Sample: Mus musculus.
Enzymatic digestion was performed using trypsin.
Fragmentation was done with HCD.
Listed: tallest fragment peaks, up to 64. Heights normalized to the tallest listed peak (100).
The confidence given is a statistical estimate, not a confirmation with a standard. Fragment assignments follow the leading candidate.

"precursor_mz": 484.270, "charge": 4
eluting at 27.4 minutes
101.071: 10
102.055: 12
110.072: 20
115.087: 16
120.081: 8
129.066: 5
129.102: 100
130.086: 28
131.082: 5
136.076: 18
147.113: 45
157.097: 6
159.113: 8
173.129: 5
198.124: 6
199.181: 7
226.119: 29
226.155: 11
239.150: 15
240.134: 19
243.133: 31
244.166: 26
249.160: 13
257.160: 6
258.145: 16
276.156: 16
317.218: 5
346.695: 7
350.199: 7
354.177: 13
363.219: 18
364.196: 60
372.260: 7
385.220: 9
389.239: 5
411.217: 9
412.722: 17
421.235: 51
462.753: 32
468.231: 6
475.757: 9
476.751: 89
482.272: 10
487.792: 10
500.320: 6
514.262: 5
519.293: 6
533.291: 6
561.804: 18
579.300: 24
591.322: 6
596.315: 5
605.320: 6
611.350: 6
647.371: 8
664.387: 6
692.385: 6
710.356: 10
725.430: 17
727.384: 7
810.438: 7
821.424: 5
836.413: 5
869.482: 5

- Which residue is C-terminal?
  That is lysine (K).

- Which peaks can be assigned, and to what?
  101.071,imm(Q)
102.055,imm(E)
129.102,y1-H2O+
130.086,y1-NH3+
147.113,y1+
198.124,internal PQ-CO
226.119,internal PQ
226.155,y2-H2O+
240.134,internal LGS-H2O
243.133,b4++
244.166,y2+
257.160,internal QK
258.145,internal LGS
354.177,internal PQQ
363.219,y6++
364.196,b6++
372.260,y3+
385.220,internal QQK
412.722,b7++
468.231,b4-NH3+
476.751,b8++
482.272,internal PQQK
500.320,y4+
533.291,b9++
561.804,b10++
596.315,b11-H2O++
605.320,b11++
611.350,y5-NH3+
710.356,b6-NH3+
725.430,y6+
727.384,b6+
869.482,y8+

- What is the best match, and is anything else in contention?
  RRGDLEPQLGSPQQKPK
Posterior probability: 0.99

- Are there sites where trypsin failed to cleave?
  Cleavage was missed after R1 and R2, for a total of 2.